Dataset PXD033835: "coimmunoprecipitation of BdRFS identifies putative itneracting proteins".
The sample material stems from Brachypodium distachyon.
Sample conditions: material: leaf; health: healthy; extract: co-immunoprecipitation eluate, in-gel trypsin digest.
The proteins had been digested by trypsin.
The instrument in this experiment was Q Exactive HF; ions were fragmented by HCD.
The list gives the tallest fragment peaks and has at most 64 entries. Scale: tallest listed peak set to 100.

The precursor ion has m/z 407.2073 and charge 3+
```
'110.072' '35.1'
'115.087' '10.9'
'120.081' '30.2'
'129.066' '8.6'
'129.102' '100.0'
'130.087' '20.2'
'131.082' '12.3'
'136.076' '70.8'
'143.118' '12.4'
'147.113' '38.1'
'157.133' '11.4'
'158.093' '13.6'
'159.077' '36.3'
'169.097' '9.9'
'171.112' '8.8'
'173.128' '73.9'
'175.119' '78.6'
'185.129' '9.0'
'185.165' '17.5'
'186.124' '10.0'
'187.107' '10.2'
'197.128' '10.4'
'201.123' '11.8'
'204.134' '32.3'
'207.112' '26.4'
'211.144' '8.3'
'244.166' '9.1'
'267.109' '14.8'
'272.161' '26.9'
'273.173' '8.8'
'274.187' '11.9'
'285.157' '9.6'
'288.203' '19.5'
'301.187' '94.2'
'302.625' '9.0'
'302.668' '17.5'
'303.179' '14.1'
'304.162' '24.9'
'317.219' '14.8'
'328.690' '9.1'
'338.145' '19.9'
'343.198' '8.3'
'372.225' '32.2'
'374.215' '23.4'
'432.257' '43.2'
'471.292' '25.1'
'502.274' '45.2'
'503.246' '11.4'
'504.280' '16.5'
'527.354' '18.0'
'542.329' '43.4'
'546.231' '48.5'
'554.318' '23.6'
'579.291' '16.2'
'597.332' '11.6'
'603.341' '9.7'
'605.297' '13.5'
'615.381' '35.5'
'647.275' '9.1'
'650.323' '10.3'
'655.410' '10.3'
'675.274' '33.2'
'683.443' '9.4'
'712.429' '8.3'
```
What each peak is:
  175.12 y1 +R
  304.16 y2 +E
  432.26 y3 +K
  273.17 y4++ +L
  546.23 b4
  675.27 b5 +E
  158.09 y1-NH3
  328.69 y5-H2O++
  647.28 a5
  136.08 immonium Y
Peptide call: (pyro)-QRYDELKER (prob. 0.98)
PTMs: cyclisation to pyroglutamate on the N-terminus
Molecular formula: C52H82N16O18
Mass error: +0.6 ppm
Bonds covered: 5 of 8
Protein match: Shikimate kinase (LOC100828792, I1HC64)
Protein positions: 210-218
Residues whose order the peaks leave open: Q1-D4
Another precursor seems to contribute: TGLAVAPGK, charge 2, m/z 407.24; its peaks: y1 147.11, b2 159.08, y2 204.13, b3 272.16, y3 301.19, b4 343.20, y4 372.23, y5 471.29, y6 542.33, y7 655.41